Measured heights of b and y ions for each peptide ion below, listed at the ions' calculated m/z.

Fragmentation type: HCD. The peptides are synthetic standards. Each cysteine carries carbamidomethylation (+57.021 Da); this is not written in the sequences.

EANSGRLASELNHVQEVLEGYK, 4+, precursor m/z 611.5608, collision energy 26
<peaks>
147.113 : 20 y1
201.087 : 30 b2
305.166 : 10 y5^2
310.176 : 10 y2
367.198 : 80 y3
496.240 : 80 y4
548.946 : 50 y14^3
601.314 : 60 y10^2
609.324 : 200 y5
610.320 : 20 y16^3
658.336 : 220 y11^2
662.353 : 60 y17^3
681.360 : 779 y18^3
708.393 : 40 y6
710.371 : 999 y19^3
714.878 : 300 y12^2
748.385 : 869 y20^3
772.064 : 150 y21^3
779.399 : 190 y13^2
822.915 : 969 y14^2
837.435 : 90 y7
858.434 : 190 y15^2
868.422 : 20 b16^2
914.976 : 20 y16^2
965.494 : 150 y8
1064.562 : 80 y9
</peaks>

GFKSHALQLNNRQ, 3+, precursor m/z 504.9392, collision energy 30
<peaks>
147.076 : 160 y1
205.097 : 130 b2
279.145 : 230 b5^2
303.178 : 40 y2
314.664 : 400 b6^2
322.677 : 50 y5^2
333.192 : 40 b3
371.206 : 230 b7^2
386.707 : 50 y6^2
417.220 : 230 y3
420.224 : 40 b4
435.235 : 350 b8^2
443.249 : 40 y7^2
491.777 : 90 b9^2
531.263 : 949 y4
547.297 : 100 y9^2
548.799 : 20 b10^2
557.283 : 200 b5
590.813 : 200 y10^2
628.320 : 400 b6
644.347 : 999 y5
654.860 : 539 y11^2
683.871 : 30 b12^2
728.394 : 10 y12^2
741.404 : 200 b7
772.406 : 629 y6
869.463 : 100 b8
885.490 : 160 y7
956.527 : 80 y8
</peaks>

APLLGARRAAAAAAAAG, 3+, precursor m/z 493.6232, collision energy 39
<peaks>
147.076 : 300 y2
169.097 : 90 b2
218.114 : 20 y3
282.181 : 70 b3
395.265 : 20 b4
418.267 : 30 b8^2
453.785 : 20 b9^2
489.304 : 20 b10^2
524.822 : 70 b11^2
542.802 : 10 y13^2
560.341 : 320 b12^2
595.859 : 859 b13^2
599.344 : 20 y14^2
631.378 : 999 b14^2
655.886 : 30 y15^2
666.897 : 290 b15^2
704.413 : 10 y16^2
</peaks>

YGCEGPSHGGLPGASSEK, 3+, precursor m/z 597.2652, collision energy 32
<peaks>
147.113 : 144 y1
221.092 : 253 b2
276.155 : 48 y2
338.169 : 361 y7^2
363.187 : 72 y3
381.123 : 156 b3
450.219 : 108 y4
501.690 : 24 b10^2
510.165 : 24 b4
520.262 : 156 y11^2
521.257 : 48 y5
578.278 : 144 y6
612.304 : 156 y13^2
640.815 : 686 y14^2
675.331 : 734 y7
705.336 : 277 y15^2
785.352 : 421 y16^2
813.862 : 999 y17^2
845.436 : 96 y9
902.458 : 337 y10
1002.373 : 48 b10
1039.517 : 60 y11
1115.458 : 96 b11
1126.549 : 12 y12
1223.601 : 36 y13
1280.623 : 36 y14
</peaks>

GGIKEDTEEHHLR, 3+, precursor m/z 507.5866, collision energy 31
<peaks>
115.050 : 30 b2
175.119 : 340 y1
213.135 : 120 y3^2
228.134 : 40 b3
281.664 : 569 y4^2
288.203 : 340 y2
346.185 : 250 y5^2
351.177 : 10 b7^2
356.229 : 40 b4
410.707 : 60 y6^2
415.698 : 20 b8^2
425.262 : 979 y3
461.230 : 559 y7^2
485.272 : 80 b5
518.744 : 310 y8^2
548.749 : 150 b10^2
562.321 : 470 y4
583.265 : 859 y9^2
600.299 : 220 b6
617.278 : 100 b11^2
647.313 : 999 y10^2
673.820 : 50 b12^2
691.363 : 210 y5
701.346 : 80 b7
703.855 : 40 y11^2
820.406 : 70 y6
830.389 : 120 b8
921.454 : 50 y7
959.432 : 130 b9
1036.481 : 50 y8
1096.491 : 60 b10
1165.523 : 40 y9
</peaks>

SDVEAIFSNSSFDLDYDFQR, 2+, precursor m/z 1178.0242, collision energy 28
<peaks>
175.119 : 160 y1
302.135 : 60 b3
303.178 : 50 y2
431.177 : 210 b4
450.246 : 240 y3
502.214 : 999 b5
565.273 : 250 y4
615.298 : 549 b6
728.336 : 290 y5
762.367 : 170 b7
843.363 : 340 y6
849.399 : 90 b8
956.447 : 240 y7
963.442 : 40 b9
1050.474 : 50 b10
1071.474 : 290 y8
1218.543 : 230 y9
1305.575 : 280 y10
1392.607 : 240 y11
1506.650 : 220 y12
1593.682 : 330 y13
1740.750 : 310 y14
</peaks>

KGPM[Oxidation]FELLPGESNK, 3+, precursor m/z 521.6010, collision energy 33
<peaks>
147.113 : 40 y1
261.156 : 40 y2
316.156 : 789 y6^2
348.188 : 90 y3
353.665 : 70 b6^2
372.698 : 10 y7^2
430.212 : 40 b4
477.230 : 40 y4
534.252 : 220 y5
577.280 : 60 b5
631.305 : 999 y6
706.323 : 250 b6
744.389 : 30 y7
819.407 : 519 b7
932.491 : 100 b8
</peaks>

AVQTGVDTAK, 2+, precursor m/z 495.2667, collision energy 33
<peaks>
147.113 : 490 y1
171.113 : 490 b2
218.150 : 180 y2
299.171 : 180 b3
319.198 : 470 y3
410.214 : 80 y8^2
434.225 : 629 y4
533.293 : 180 y5
590.314 : 799 y6
691.362 : 999 y7
819.421 : 539 y8
</peaks>